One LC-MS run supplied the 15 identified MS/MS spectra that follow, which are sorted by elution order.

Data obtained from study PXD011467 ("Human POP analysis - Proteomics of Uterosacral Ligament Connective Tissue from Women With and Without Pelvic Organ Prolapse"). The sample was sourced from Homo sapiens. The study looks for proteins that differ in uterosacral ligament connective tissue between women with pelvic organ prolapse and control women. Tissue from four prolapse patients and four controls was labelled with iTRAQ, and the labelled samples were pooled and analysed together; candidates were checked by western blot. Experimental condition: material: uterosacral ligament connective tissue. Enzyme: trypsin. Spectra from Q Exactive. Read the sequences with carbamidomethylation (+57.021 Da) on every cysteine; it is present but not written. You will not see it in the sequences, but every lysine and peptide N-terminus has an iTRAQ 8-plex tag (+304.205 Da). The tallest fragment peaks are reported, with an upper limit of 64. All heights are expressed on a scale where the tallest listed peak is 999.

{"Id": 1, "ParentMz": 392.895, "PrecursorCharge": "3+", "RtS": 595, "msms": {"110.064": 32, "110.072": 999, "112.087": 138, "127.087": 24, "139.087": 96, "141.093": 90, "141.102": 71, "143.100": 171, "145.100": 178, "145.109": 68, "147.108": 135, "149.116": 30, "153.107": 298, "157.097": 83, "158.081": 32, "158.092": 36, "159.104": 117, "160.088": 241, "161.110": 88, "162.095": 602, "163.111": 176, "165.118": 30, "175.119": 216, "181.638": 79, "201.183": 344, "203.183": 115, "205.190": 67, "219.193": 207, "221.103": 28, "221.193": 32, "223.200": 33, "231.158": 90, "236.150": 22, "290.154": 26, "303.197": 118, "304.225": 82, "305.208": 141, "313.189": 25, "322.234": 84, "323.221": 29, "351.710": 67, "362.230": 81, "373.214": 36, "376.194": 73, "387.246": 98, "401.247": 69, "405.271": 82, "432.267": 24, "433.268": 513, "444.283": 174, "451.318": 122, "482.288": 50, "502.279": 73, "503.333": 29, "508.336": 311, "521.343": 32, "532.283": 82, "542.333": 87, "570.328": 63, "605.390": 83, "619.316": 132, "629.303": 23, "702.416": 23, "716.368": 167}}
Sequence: RPSGVSNR
P(correct): 90%
Close rivals: -
Chemical formula: C41[13C]7H85N18[15N]O15 | Share of listed intensity explained: 14%
Annotated peaks:
  112.09 R-NH3 immonium
  158.09 y1-NH3
  175.12 y1
  231.16 b1++
  351.71 b4++
  376.19 y3
  401.25 b5++
  532.28 y5
  619.32 y6
  702.42 b4
  716.37 y7

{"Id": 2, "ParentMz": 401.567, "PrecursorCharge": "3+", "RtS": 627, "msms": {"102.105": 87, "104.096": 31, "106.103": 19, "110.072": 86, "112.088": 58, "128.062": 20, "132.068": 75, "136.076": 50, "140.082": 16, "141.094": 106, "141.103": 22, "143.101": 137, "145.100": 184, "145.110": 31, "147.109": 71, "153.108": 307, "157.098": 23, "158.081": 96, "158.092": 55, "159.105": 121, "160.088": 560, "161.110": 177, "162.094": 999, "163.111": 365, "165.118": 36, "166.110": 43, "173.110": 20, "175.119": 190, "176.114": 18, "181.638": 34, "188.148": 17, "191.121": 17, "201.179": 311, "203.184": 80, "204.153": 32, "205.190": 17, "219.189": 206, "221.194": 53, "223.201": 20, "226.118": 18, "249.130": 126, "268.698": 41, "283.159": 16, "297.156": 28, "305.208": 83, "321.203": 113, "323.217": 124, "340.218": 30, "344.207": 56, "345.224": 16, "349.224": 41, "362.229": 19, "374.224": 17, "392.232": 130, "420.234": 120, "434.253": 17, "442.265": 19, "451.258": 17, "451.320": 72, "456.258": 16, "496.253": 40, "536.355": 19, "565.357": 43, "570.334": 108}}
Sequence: DGRPQAVR
P(correct): 90%
Close rivals: -
Chemical formula: C43[13C]7H87N18[15N]O15 | Share of listed intensity explained: 11%
Annotated peaks:
  112.09 R-NH3 immonium
  158.09 y1-NH3
  175.12 y1
  345.22 y3
  392.23 y7++
  420.23 b1
  456.26 y4-NH3
  570.33 y5

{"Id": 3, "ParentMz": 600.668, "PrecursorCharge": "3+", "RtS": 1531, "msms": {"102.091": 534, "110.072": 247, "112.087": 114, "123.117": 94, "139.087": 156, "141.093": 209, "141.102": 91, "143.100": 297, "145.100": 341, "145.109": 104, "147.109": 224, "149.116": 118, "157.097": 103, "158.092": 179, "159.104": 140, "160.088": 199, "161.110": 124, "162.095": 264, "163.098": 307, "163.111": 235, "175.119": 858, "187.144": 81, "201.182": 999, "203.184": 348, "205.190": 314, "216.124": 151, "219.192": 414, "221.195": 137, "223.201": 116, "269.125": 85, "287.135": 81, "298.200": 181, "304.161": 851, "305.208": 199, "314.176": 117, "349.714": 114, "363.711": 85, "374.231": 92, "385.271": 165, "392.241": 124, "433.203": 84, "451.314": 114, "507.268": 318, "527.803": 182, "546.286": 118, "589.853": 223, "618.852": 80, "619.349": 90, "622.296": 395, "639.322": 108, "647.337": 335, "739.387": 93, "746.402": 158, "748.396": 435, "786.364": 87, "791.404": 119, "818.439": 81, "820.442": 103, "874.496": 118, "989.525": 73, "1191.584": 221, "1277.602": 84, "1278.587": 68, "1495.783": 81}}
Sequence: SDDKVTLEER
P(correct): 99%
Close rivals: -
Chemical formula: C62[13C]14H130N20[15N]2O27 | Share of listed intensity explained: 31%
Annotated peaks:
  112.09 R-NH3 immonium
  158.09 y1-NH3
  175.12 y1
  287.14 y2-NH3
  304.16 y2
  392.24 b1
  433.20 y3
  507.27 b2
  527.80 b4++
  546.29 y4
  589.85 y7++
  618.85 b6-H2O++
  619.35 b6-NH3++
  622.30 b3
  647.34 y5
  746.40 y6

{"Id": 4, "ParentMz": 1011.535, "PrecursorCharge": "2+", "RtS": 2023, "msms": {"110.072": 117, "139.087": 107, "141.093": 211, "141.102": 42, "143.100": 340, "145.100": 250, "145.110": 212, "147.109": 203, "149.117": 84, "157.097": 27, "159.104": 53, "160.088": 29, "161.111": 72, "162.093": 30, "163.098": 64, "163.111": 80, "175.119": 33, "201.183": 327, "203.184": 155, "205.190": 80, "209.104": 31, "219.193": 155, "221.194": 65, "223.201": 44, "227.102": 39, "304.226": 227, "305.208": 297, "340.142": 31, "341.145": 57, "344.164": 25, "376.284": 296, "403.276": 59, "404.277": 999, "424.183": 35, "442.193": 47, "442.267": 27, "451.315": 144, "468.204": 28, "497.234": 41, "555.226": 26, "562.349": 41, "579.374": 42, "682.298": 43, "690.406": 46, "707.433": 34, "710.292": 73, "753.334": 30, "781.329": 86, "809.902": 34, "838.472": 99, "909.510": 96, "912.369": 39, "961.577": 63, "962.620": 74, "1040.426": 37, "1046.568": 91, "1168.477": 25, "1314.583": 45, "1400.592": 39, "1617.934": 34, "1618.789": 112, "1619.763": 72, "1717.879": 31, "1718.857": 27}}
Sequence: VPENTMHAMQQK
P(correct): 99%
Close rivals: -
Chemical formula: C72[13C]14H144N24[15N]2O25S2 | Share of listed intensity explained: 41%
Annotated peaks:
  110.07 H immonium
  305.21 tag ion
  340.14 internal MHA
  341.15 internal PEN
  376.28 a1
  404.28 b1
  442.19 internal PENT
  451.32 y1
  468.20 internal HAMQ
  562.35 y2-NH3
  579.37 y2
  690.41 y3-NH3
  707.43 y3
  710.29 internal PENTMH
  809.90 y11++
  838.47 y4
  909.51 y5
  1046.57 y6
  1618.79 y11

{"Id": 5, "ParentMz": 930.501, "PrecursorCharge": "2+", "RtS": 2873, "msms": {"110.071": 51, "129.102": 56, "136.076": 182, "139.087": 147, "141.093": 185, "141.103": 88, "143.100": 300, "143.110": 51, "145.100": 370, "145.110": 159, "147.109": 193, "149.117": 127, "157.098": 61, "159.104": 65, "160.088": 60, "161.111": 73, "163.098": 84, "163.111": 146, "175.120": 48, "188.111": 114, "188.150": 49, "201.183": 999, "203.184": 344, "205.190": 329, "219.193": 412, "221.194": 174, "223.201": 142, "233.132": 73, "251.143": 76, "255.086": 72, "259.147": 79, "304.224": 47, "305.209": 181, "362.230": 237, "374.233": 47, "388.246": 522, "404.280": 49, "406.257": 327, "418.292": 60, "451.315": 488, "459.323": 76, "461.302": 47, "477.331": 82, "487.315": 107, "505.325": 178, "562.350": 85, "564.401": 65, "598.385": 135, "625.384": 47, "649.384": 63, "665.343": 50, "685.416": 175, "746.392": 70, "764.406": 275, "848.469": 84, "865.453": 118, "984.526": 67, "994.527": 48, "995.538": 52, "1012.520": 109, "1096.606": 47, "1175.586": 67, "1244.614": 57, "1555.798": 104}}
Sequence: TVGSDTFYSFK
P(correct): 99%
Close rivals: -
Chemical formula: C72[13C]14H130N18[15N]2O25 | Share of listed intensity explained: 32%
Annotated peaks:
  136.08 Y immonium
  305.21 tag ion
  406.26 b1
  451.32 y1
  477.33 a2
  487.32 b2-H2O
  505.33 b2
  562.35 b3
  598.39 y2
  649.38 b4
  685.42 y3
  746.39 b5-H2O
  764.41 b5
  848.47 y4
  865.45 b6
  984.53 a7
  994.53 b7-H2O
  995.54 y5
  1012.52 b7
  1096.61 y6
  1175.59 b8
  1244.61 b9-H2O

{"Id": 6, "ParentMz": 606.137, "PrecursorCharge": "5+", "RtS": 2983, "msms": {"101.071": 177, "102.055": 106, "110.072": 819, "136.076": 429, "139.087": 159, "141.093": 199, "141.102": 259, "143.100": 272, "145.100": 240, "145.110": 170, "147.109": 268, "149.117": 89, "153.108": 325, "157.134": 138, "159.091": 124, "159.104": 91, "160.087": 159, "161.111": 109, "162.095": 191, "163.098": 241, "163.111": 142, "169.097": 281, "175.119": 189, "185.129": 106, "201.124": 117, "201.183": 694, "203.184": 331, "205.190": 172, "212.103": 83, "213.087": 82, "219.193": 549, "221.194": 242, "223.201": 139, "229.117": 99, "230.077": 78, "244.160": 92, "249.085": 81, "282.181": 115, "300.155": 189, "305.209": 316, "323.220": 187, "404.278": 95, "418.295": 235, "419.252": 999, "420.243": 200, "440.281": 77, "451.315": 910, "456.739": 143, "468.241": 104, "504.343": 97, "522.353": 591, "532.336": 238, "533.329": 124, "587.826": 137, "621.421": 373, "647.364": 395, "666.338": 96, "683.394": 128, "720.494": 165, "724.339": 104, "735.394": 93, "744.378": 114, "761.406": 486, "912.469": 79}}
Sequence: NIDNPALADIYTEHAHQVVVAK
P(correct): 90%
Close rivals: -
Chemical formula: C121[13C]14H216N36[15N]2O40 | Share of listed intensity explained: 45%
Annotated peaks:
  101.07 Q immonium
  102.06 E immonium
  110.07 H immonium
  136.08 Y immonium
  282.18 internal PAL
  300.16 internal LAD
  305.21 tag ion
  419.25 b1
  451.32 y1
  468.24 internal PALAD
  504.34 a2
  522.35 y2
  532.34 b2
  621.42 y3
  647.36 b3
  720.49 y4
  744.38 b4-NH3
  761.41 b4
  912.47 b6-NH3

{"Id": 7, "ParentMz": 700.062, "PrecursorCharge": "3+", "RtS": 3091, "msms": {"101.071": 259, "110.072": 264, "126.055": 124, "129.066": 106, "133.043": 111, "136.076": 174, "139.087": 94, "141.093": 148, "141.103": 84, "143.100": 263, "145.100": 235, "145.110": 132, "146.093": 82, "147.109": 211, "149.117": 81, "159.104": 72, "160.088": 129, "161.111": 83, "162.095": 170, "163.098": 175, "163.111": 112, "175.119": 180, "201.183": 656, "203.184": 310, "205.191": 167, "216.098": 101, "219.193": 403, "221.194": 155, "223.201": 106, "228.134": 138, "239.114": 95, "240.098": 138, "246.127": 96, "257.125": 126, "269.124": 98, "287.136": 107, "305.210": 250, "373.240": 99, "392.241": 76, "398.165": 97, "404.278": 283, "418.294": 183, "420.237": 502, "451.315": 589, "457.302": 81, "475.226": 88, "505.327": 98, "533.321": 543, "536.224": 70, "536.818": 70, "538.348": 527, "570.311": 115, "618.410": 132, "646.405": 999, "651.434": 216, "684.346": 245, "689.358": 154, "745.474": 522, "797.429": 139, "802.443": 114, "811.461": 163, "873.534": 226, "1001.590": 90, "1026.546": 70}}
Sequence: DLLVQQASQCLSK
P(correct): 99%
Close rivals: -
Chemical formula: C76[13C]14H156N24[15N]2O28S | Share of listed intensity explained: 44%
Annotated peaks:
  101.07 Q immonium
  133.04 C(cam) immonium
  269.12 internal QAS-H2O
  287.14 internal QAS
  305.21 tag ion
  392.24 a1
  420.24 b1
  451.32 y1
  505.33 a2
  533.32 b2
  538.35 y2
  618.41 a3
  646.41 b3
  651.43 y3
  745.47 b4
  811.46 y4
  873.53 b5
  1001.59 b6
  1026.55 y6

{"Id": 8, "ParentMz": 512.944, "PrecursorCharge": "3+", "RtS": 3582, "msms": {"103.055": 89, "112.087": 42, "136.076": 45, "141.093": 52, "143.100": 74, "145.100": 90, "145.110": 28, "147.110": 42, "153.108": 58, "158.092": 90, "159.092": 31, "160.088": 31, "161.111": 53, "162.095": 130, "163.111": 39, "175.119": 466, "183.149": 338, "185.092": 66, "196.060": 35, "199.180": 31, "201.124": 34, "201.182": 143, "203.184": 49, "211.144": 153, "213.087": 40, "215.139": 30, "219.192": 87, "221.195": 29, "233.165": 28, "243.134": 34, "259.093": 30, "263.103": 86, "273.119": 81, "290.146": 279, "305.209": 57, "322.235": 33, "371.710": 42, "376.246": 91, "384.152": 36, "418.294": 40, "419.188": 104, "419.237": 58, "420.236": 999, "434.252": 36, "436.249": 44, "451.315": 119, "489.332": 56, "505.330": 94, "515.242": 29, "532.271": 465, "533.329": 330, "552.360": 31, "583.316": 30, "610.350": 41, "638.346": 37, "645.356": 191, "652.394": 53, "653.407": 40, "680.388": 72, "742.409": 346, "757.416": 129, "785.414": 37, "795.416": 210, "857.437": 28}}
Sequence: DLFDPIIEDR
P(correct): 99%
Close rivals: -
Chemical formula: C62[13C]7H109N16[15N]O22 | Share of listed intensity explained: 69%
Annotated peaks:
  112.09 R-NH3 immonium
  158.09 y1-NH3
  175.12 y1
  183.15 internal PI-CO
  185.09 internal DP-CO
  211.14 internal PI
  213.09 internal DP
  215.14 internal IE-CO
  243.13 internal IE
  263.10 internal FD
  273.12 y2-NH3
  290.15 y2
  371.71 y6++
  419.19 y3
  420.24 b1
  505.33 a2
  515.24 y4-NH3
  532.27 y4
  533.33 b2
  645.36 y5
  652.39 a3
  680.39 b3
  742.41 y6
  795.42 b4
  857.44 y7

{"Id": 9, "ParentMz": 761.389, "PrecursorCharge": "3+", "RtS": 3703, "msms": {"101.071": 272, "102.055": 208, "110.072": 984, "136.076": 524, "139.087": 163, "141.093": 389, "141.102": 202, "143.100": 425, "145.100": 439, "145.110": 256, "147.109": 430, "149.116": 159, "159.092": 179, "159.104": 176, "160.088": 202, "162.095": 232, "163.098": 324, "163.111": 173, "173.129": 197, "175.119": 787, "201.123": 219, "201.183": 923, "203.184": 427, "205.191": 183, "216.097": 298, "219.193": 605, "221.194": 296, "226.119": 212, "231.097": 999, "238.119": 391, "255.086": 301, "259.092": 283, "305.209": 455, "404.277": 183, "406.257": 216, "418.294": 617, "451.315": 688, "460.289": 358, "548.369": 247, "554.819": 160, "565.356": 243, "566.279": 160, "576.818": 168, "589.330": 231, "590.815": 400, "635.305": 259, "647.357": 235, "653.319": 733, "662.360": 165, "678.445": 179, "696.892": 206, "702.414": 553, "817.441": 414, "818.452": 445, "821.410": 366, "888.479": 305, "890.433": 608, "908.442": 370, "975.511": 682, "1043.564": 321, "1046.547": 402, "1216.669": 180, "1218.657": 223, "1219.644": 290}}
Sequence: TCSPASLSQASADLEATLR
P(correct): 99%
Close rivals: -
Chemical formula: C87[13C]7H160N27[15N]O35S | Share of listed intensity explained: 28%
Annotated peaks:
  101.07 Q immonium
  102.06 E immonium
  175.12 y1
  406.26 b1
  460.29 y4
  589.33 y5
  653.32 b3
  702.41 y6
  817.44 y7
  821.41 b5
  888.48 y8
  890.43 b6-H2O
  908.44 b6
  975.51 y9
  1046.55 y10

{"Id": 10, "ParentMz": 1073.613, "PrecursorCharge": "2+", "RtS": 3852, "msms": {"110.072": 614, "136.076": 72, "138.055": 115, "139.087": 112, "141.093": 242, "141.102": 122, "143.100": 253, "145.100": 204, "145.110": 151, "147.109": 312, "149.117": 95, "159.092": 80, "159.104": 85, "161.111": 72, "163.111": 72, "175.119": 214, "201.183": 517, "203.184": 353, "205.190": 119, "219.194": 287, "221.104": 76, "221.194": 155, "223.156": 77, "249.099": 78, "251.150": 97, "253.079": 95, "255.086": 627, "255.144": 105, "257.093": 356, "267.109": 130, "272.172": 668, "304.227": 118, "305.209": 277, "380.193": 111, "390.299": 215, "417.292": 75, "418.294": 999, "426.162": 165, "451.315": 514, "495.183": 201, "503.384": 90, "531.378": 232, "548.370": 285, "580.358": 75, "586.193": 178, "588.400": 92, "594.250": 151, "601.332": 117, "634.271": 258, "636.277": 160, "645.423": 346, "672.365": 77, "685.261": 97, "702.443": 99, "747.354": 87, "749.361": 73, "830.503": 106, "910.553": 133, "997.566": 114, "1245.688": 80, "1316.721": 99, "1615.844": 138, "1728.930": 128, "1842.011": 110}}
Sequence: LLGNQATFSPIVTVEPR
P(correct): 99%
Close rivals: -
Chemical formula: C90[13C]7H160N25[15N]O28 | Share of listed intensity explained: 28%
Annotated peaks:
  175.12 y1
  255.14 y2-NH3
  272.17 y2
  390.30 a1
  418.29 b1
  503.38 a2
  531.38 b2
  588.40 b3
  601.33 y5
  702.44 b4
  830.50 b5
  997.57 y9
  1245.69 y11
  1316.72 y12
  1615.84 y15
  1728.93 y16

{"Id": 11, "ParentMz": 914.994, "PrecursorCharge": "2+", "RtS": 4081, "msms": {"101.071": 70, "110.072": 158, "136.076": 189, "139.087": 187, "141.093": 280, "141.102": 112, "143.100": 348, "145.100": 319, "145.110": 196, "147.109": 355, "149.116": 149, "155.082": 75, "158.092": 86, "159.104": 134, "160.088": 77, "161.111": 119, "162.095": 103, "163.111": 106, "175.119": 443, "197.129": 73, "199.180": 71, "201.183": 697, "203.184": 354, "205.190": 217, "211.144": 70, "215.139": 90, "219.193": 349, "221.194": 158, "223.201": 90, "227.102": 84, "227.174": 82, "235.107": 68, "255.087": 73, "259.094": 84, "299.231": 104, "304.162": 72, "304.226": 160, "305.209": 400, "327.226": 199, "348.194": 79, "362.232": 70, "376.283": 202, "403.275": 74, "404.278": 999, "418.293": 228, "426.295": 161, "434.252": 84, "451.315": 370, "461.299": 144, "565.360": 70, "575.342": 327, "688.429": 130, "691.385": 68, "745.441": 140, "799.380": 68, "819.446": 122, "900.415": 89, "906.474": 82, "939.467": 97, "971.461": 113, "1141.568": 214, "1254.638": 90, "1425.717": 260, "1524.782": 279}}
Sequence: VGNLGLATSFFNER
P(correct): 99%
Close rivals: -
Chemical formula: C75[13C]7H129N22[15N]O24 | Share of listed intensity explained: 30%
Annotated peaks:
  158.09 y1-NH3
  175.12 y1
  304.16 y2
  376.28 a1
  404.28 b1
  461.30 b2
  575.34 b3
  688.43 b4
  745.44 b5
  799.38 y6
  900.42 y7
  906.47 precursor-NH3++
  971.46 y8
  1141.57 y10
  1254.64 y11
  1425.72 y13

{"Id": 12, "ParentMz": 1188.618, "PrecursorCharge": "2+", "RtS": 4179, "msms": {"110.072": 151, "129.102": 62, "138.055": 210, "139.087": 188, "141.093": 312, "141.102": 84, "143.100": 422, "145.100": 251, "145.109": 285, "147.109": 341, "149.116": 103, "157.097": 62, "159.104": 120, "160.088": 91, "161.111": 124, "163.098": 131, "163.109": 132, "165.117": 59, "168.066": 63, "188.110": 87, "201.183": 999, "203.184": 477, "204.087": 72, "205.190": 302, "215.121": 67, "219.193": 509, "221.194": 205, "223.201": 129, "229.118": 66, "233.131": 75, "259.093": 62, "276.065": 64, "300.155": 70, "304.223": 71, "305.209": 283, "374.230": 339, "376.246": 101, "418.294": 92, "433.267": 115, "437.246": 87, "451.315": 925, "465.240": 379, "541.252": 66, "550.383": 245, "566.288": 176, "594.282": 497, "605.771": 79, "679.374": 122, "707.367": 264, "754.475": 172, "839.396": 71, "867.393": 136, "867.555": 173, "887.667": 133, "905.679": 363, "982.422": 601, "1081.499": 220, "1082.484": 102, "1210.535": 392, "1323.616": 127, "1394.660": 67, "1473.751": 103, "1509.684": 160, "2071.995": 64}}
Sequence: CELCDVELADLGFVK
P(correct): 99%
Close rivals: -
Chemical formula: C90[13C]14H170N24[15N]2O32S2 | Share of listed intensity explained: 39%
Annotated peaks:
  300.16 internal LAD
  305.21 tag ion
  437.25 a1
  451.32 y1
  465.24 b1
  550.38 y2
  566.29 a2
  594.28 b2
  679.37 a3
  707.37 b3
  754.48 y4
  839.40 a4
  867.39 b4
  867.56 y5
  982.42 b5
  1081.50 b6
  1210.54 b7
  1323.62 b8
  1394.66 b9
  1509.68 b10

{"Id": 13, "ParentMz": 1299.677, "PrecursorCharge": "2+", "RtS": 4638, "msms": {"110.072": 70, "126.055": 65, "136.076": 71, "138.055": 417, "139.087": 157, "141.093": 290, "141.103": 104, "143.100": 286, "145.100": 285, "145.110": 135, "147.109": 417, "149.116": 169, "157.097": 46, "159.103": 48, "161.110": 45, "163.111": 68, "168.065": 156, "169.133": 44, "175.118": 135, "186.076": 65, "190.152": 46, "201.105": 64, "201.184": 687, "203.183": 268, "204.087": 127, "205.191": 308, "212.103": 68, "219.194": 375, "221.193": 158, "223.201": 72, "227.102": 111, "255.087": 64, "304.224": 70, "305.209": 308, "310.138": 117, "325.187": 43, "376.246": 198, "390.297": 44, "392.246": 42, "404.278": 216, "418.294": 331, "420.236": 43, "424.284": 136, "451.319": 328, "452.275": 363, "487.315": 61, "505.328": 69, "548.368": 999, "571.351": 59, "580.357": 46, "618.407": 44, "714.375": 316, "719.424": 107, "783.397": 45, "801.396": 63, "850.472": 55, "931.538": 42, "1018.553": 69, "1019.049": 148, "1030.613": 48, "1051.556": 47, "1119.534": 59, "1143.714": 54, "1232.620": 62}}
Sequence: FFDSFGNLSSASAIMGNPK
P(correct): 99%
Close rivals: -
Chemical formula: C103[13C]14H180N28[15N]2O34S | Share of listed intensity explained: 29%
Annotated peaks:
  305.21 tag ion
  424.28 a1
  451.32 y1
  452.28 b1
  548.37 y2
  571.35 a2
  714.38 b3
  719.42 y4
  783.40 b4-H2O
  801.40 b4
  850.47 y5
  1119.53 b7
  1232.62 b8

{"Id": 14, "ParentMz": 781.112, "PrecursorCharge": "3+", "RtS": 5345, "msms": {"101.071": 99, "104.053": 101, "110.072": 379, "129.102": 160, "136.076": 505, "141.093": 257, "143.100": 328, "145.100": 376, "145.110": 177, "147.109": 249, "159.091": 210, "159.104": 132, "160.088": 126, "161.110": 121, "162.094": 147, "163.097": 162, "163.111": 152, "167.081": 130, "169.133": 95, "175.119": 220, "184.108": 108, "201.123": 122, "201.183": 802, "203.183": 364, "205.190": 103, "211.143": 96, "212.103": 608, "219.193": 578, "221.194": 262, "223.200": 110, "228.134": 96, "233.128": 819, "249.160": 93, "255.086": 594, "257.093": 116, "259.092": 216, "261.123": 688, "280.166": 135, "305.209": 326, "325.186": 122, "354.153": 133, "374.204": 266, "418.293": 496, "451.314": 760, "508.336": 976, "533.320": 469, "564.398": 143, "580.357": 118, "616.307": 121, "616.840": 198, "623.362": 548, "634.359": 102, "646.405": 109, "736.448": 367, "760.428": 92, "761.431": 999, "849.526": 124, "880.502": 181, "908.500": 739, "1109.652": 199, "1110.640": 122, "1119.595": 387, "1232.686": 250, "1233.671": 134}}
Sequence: LDLDFPNLPYLLDGK
P(correct): 99%
Close rivals: -
Chemical formula: C96[13C]14H173N23[15N]2O30 | Share of listed intensity explained: 42%
Annotated peaks:
  136.08 Y immonium
  305.21 tag ion
  325.19 internal PNL
  374.20 internal LPY
  418.29 b1
  451.31 y1
  508.34 y2
  533.32 b2
  623.36 y3
  646.41 b3
  736.45 y4
  761.43 b4
  849.53 y5
  880.50 a5
  908.50 b5
  1109.65 y7
  1119.60 b7
  1232.69 b8

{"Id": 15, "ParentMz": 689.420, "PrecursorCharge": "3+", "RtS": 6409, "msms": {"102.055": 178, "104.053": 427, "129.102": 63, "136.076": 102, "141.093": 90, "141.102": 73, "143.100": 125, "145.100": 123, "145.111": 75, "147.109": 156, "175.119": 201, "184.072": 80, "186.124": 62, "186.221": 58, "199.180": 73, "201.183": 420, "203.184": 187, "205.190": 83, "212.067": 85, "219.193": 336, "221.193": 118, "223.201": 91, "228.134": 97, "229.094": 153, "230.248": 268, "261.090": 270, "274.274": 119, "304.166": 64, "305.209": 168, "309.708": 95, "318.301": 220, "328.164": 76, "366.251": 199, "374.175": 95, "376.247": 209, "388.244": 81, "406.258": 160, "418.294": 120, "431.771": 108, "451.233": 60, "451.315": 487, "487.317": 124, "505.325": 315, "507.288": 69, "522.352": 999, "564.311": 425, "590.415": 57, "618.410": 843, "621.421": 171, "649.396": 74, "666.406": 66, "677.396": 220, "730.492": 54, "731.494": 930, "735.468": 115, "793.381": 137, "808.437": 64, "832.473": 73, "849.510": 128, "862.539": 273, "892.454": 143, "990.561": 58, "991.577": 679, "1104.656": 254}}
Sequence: TVLIMELINNVAK
P(correct): 99%
Close rivals: -
Chemical formula: C79[13C]14H164N22[15N]2O25S | Share of listed intensity explained: 56%
Annotated peaks:
  102.06 E immonium
  104.05 M immonium
  228.13 internal IN
  229.09 internal NN
  261.09 internal ME
  305.21 tag ion
  374.18 internal IME
  406.26 b1
  451.32 y1
  487.32 b2-H2O
  505.33 b2
  522.35 y2
  590.42 a3
  618.41 b3
  621.42 y3
  731.49 b4
  735.47 y4
  832.47 y5-NH3
  849.51 y5
  862.54 b5
  991.58 b6
  1104.66 b7